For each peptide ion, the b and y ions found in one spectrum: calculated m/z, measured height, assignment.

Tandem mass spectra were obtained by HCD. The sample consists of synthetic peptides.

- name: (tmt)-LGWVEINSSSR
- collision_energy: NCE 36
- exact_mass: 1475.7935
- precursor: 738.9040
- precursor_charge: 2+
         m/z       height          Ion
======================================
     175.119          280           y1
     262.151           70           y2
     343.254          510           b1
     349.183           60           y3
     400.276          340           b2
     436.215           80           y4
     550.258          120           y5
     586.355          460           b3
     663.342          410           y6
     685.423          390           b4
     792.385          260           y7
     814.466         1000           b5
     891.453          360           y8
     927.550          280           b6
    1041.593          180           b7
    1077.532          170           y9
    1128.625           70           b8
    1134.554          890          y10
    1215.657           50           b9
END

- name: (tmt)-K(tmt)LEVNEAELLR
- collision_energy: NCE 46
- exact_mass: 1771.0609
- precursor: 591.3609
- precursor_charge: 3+
         m/z       height          Ion
======================================
     175.119         1000           y1
     288.203          120           y2
     294.218          290         b1++
     350.760          170         b2++
     401.287          740           y3
     415.281          820         b3++
     464.815          230         b4++
     521.837          700         b5++
     530.330           80           y4
     586.358          820         b6++
     587.428          110           b1
     601.367          290           y5
     621.877          340         b7++
     686.398          120         b8++
     700.512           30           b2
     730.409           80           y6
     799.482           20        b10++
     829.555           90           b3
     844.452          120           y7
     928.623           20           b4
     943.521          130           y8
    1042.666           30           b5
    1072.563           70           y9
    1171.709           30           b6
    1185.647           90          y10
    1242.746           10           b7
    1371.788           10           b8
END

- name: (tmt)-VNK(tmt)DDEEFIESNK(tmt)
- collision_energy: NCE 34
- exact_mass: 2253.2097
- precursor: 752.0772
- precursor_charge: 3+
         m/z       height          Ion
======================================
     329.239          111           b1
     376.276          222           y1
     458.287          278         b4++
     490.319          167           y2
     515.800         1000         b5++
     577.351          500           y3
     580.322          222         b6++
     644.843          778         b7++
     706.393          611           y4
     718.377          778         b8++
     774.919          389         b9++
     819.477          278           y5
     839.440          278        b10++
     882.956           56        b11++
     963.496           56        y12++
     966.546          167           y6
    1095.588          111           y7
    1224.631          167           y8
    1339.658          111           y9
END

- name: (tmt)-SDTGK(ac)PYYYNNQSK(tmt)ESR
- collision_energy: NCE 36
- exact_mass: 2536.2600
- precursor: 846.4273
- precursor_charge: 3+
         m/z       height          Ion
======================================
     175.119          170           y1
     262.151          230           y2
     317.202           80           b1
     380.706           70         b5++
     391.194           30           y3
     429.232           50         b6++
     432.229          360           b2
     482.275           30         y6++
     510.764           40         b7++
     533.277          100           b3
     539.296           80         y7++
     590.298          170           b4
     596.318           30         y8++
     677.849           50         y9++
     760.404         1000           b5
     835.484           60           y5
     889.439          290        y12++
     963.542           50           y6
     974.492           40        y13++
    1020.520          160           b7
    1053.526           50        y15++
    1077.585           80           y7
    1138.565           40        b15++
    1182.081           80        b16++
    1183.583          120           b8
    1354.691          130           y9
    1517.755           40          y10
    1777.871           40          y12
END

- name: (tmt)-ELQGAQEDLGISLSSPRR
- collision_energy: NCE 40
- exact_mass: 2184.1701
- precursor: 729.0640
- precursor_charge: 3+
         m/z       height          Ion
======================================
     175.119          640           y1
     214.640           60         y3++
     301.672           60         y5++
     331.220          180           y2
     358.214           70         y6++
     359.213          480           b1
     401.730          140         y7++
     428.273           50           y3
     458.272           80         y8++
     472.297          380           b2
     486.783          130         y9++
     515.305           70           y4
     543.325          520        y10++
     600.355          610           b3
     600.838           70        y11++
     602.337          130           y5
     657.377          840           b4
     665.360           20        y12++
     715.421           80           y6
     728.414         1000           b5
     764.908           30        y14++
     793.418           80        y15++
     802.453          270           y7
     856.473          320           b6
     913.990           90        y17++
     915.537           60           y8
     972.559          180           y9
     985.515          140           b7
    1006.036           60        b17++
    1085.643          100          y10
    1100.542          720           b8
    1200.670           50          y11
    1213.626           80           b9
    1270.648          210          b10
    1329.712           20          y12
    1383.732           10          b11
END

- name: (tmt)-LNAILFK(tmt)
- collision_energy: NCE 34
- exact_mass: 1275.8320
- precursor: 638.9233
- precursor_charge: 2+
         m/z       height          Ion
======================================
     343.254          880           b1
     376.276          670           y1
     457.297          560           b2
     523.344          800           y2
     528.334          750           b3
     636.428         1000           y3
     641.418          920           b4
     749.512          330           y4
     754.502          500           b5
     820.549          210           y5
     901.571          180           b6
     934.592          470           y6
END

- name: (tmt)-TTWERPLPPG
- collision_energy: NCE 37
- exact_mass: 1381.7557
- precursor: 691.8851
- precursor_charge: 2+
         m/z       height          Ion
======================================
     173.092          310           y2
     270.145         1000           y3
     331.218          150           b1
     432.266          110           b2
     452.248          190         b5++
     480.282           30           y5
     500.774           40         b6++
     557.316          180         b7++
     605.843          100         b8++
     618.345          130           b3
     636.383           90           y6
     654.369           20         b9++
     747.387          150           b4
     765.425           70           y7
     903.489           30           b5
     951.505           40           y8
    1052.552          110           y9
    1113.625           40           b7
END

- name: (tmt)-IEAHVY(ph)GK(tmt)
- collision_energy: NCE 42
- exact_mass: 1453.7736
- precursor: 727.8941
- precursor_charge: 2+
         m/z       height          Ion
======================================
     343.254          660           b1
     376.276          860           y1
     433.297          420           y2
     472.297         1000           b2
     543.334          650           b3
     676.327          560           y3
     680.393          750           b4
     775.395          380           y4
     779.461          220           b5
     912.454          210           y5
     983.491          110           y6
END

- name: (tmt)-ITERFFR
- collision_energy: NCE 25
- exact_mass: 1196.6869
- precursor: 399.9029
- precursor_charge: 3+
         m/z       height          Ion
======================================
     175.119          667           y1
     313.182         1000         y4++
     322.187          333           y2
     343.254          333           b1
     365.226          667         b4++
     444.302          333           b2
     469.256          667           y3
     512.295          667         b6++
     573.345          667           b3
END

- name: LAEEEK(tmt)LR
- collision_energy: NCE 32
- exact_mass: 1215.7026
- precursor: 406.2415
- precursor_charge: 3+
         m/z       height          Ion
======================================
     175.119          120           y1
     185.128           70           b2
     288.203           10           y2
     323.234           50         y3++
     387.755           80         y4++
     452.277          190         y5++
     516.798          600         y6++
     552.317         1000         y7++
     929.514           10           b6
END

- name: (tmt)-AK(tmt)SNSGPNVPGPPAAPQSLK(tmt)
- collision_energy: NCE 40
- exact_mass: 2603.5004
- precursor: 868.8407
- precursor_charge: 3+
         m/z       height          Ion
======================================
     301.207           30           b1
     329.736           10         b2++
     376.276          190           y1
     401.255           60         y5++
     430.274           50         b4++
     436.774           10         y6++
     473.790           70         b5++
     489.360           80           y2
     502.300          230         b6++
     520.819           20         y8++
     550.827           60         b7++
     569.345          200         y9++
     576.392          180           y3
     607.848         1000         b8++
     646.382           20        y11++
     657.383          200         b9++
     658.465           60           b2
     704.450           50           y4
     734.420           70        b11++
     745.497           20           b3
     801.503          740           y5
     859.540           70           b4
     872.540          150           y6
     943.577           60           y7
     946.572           60           b5
    1003.594          100           b6
    1040.630          170           y8
    1058.581           40        b18++
    1137.683          120           y9
    1194.704           50          y10
    1214.689          290           b8
    1291.757          100          y11
    1313.758           80           b9
    1467.832           10          b11
END

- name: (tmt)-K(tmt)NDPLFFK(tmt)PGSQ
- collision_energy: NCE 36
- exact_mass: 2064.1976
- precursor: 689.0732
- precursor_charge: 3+
         m/z       height          Ion
======================================
     351.239           10         b2++
     388.183           50           y4
     408.753         1000         b3++
     457.279           30         b4++
     513.821           60         b5++
     587.355           40         b6++
     660.889           20         b7++
     745.441           30           y5
     816.498           40           b3
     839.518           30         b8++
     892.509           30           y6
    1039.577           30           y7
    1249.714           90           y9
END

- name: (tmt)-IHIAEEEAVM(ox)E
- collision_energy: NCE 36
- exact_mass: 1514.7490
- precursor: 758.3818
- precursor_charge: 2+
         m/z       height          Ion
======================================
     148.060           20           y1
     295.096          730           y2
     343.254          150           b1
     394.164           90           y3
     397.242          270         b5++
     461.763          530         b6++
     465.201           10           y4
     480.313          470           b2
     526.285         1000         b7++
     561.803          660         b8++
     593.397          370           b3
     611.337           10         b9++
     664.434          270           b4
     793.477          180           b5
     922.520          130           b6
    1051.562          200           b7
    1122.599          200           b8
    1221.668           40           b9
END